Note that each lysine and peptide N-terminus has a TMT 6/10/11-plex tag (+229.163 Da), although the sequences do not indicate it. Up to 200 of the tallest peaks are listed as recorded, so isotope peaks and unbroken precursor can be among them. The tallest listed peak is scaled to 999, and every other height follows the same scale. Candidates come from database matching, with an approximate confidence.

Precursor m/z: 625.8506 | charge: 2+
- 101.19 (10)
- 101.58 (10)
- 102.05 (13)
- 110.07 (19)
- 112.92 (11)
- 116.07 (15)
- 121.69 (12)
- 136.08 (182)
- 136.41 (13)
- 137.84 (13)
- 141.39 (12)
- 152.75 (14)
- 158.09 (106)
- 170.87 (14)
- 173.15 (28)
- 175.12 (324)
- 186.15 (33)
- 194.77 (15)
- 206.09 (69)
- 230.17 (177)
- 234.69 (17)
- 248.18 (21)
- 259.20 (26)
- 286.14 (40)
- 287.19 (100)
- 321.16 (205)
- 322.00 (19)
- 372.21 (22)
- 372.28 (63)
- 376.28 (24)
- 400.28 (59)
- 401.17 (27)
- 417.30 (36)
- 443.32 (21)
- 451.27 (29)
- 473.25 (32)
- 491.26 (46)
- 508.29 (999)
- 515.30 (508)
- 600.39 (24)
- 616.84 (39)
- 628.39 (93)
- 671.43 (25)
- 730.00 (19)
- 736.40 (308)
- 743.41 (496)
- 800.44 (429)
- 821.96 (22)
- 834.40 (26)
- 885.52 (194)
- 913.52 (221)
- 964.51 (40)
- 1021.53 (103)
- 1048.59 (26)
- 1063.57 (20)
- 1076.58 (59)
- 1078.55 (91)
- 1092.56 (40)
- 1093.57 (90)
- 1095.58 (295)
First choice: GLDIDGLYR
Estimated confidence: confident, 99%
Chemical formula: C53[13C]4H92N13[15N]O17 | Precursor error: -0.2 ppm | Explained intensity: 80% | Bonds covered: 8 of 8 | Observed mass: 1249.687 Da | Residues whose order the peaks leave open: none
Peak identities: Y immonium 136.08, y1-NH3 158.09, y1 175.12, intact tag 230.17, a1 259.20, internal IDG 286.14, b1 287.19, y2-NH3 321.16, a2 372.28, b2 400.28, internal DIDG 401.17, y3 451.27, y4-NH3 491.26, y4 508.29, b3 515.30, a4 600.39, precursor-H2O^2+ 616.84, b4 628.39, y6 736.40, b5 743.41, b6 800.44, y7-NH3 834.40, a7 885.52, b7 913.52, y8 964.51, a8 1048.59, b8 1076.58

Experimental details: Material from Canis lupus familiaris was analysed. The sample: strain: MDCK-II. The enzyme used for digestion was trypsin. The mass spectrometer used for acquisition was Orbitrap Fusion Lumos.